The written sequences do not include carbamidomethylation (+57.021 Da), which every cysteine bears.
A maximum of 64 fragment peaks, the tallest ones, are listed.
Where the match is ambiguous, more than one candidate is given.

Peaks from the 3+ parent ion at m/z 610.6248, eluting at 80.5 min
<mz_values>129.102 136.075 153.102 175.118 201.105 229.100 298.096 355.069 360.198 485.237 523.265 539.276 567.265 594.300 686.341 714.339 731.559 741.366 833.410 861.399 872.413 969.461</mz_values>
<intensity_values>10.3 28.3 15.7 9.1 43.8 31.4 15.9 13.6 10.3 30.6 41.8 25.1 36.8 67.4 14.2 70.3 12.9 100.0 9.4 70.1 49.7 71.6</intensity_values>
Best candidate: HCLGVFFPMFAYANR
How sure: 99%
Calculated mass: 1828.8542 Da | Bonds covered: 10 of 14 | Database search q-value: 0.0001 | Precursor neutral mass: 1828.853 Da | Stretches of unproven order: H1-C2, L3-V5, A13-N14
Peak identities: 741.366 is y6, 969.461 is y8, 714.339 is b6, 861.399 is b7, 594.300 is y5, 872.413 is y7, 201.105 is internal-PM-CO, 523.265 is y4, 567.265 is b5, 229.100 is internal-PM, 485.237 is y8++, 136.075 is Imm-Y, 539.276 is a5, 298.096 is b2, 686.341 is a6, 360.198 is y3, 833.410 is a7, 175.118 is y1

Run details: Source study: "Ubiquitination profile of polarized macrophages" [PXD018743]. The sample originates from Mus musculus. The sample: material: macrophages; treatment: lipopolysaccharide; extract: K-ε-GG ubiquitin remnant peptide enrichment. Protease for the digest: trypsin. These are HCD spectra acquired on Q Exactive.